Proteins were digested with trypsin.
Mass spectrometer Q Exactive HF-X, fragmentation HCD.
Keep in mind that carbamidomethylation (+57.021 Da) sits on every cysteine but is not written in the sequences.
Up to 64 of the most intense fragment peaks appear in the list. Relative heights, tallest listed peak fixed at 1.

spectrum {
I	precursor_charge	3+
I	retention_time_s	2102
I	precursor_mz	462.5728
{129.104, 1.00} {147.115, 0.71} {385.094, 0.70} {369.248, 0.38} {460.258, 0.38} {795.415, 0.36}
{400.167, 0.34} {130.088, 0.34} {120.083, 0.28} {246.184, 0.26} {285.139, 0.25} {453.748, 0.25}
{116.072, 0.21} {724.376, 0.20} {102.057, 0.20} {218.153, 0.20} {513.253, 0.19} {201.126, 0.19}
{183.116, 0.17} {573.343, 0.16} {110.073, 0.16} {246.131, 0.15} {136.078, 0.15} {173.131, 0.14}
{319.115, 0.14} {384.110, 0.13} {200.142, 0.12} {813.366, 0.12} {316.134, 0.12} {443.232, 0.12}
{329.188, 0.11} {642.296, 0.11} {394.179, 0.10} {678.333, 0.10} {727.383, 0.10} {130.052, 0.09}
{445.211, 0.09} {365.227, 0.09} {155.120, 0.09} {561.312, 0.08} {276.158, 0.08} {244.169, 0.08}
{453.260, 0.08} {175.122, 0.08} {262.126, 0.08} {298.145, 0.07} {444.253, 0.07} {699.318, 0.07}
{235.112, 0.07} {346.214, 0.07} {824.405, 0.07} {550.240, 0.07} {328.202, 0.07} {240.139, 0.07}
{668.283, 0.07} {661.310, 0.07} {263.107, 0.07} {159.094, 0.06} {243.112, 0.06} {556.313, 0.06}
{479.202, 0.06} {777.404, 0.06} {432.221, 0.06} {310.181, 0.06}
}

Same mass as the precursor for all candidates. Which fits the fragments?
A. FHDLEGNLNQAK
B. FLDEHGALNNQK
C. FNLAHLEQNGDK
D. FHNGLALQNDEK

Option A.

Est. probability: 99%
Peak identities:
129.10 y1-H2O
147.12 y1
460.26 y4
400.17 b3
130.09 y1-NH3
120.08 F immonium
285.14 b2
102.06 E immonium
218.15 y2
513.25 b4
201.13 y2-NH3
573.34 y5
110.07 H immonium
200.14 y2-H2O
813.37 b7
443.23 y4-NH3
329.19 y3-NH3
642.30 b5
727.38 y7-NH3
699.32 b6
346.21 y3
328.20 y3-H2O
556.31 y5-NH3